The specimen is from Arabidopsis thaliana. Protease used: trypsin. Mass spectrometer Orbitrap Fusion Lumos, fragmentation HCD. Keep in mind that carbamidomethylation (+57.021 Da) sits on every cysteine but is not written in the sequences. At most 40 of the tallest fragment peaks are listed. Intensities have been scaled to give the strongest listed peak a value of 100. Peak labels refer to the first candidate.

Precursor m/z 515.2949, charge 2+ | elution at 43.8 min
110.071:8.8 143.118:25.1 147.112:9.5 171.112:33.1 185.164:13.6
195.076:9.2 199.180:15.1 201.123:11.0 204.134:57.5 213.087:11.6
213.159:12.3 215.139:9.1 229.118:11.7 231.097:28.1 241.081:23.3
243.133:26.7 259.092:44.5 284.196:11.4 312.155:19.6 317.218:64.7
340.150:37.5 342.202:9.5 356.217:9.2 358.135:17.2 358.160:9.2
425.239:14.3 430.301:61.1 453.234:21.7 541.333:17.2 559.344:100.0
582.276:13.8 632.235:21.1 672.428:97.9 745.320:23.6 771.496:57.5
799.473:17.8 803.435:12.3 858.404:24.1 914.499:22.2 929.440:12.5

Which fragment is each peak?
147.112 = y1 +K | 430.301 = y4 +AVL | 559.344 = y5 +E | 672.428 = y6 +L | 771.496 = y7 +V | 259.092 = b2 +EE | 358.160 = b3 +V | 541.333 = y5-H2O | 241.081 = b2-H2O | 340.150 = b3-H2O | 453.234 = b4-H2O | 582.276 = b5-H2O | 231.097 = a2 | 143.118 = int. AV-CO | 171.112 = int. AV | 185.164 = int. VL-CO | 201.123 = int. EV-CO | 213.159 = int. VL | 215.139 = int. LE-CO | 229.118 = int. EV | 243.133 = int. LE | 284.196 = int. AVL | 342.202 = int. EVL

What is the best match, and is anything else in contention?
EEVLEAVLK (confident)

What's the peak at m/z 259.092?
m/z: 259.092 | Ion: b2 | Description: the first 2 residues (EE), charge 1+

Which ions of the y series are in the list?
y1, y4, y5, y6 and y7.

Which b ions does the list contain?
b2 and b3.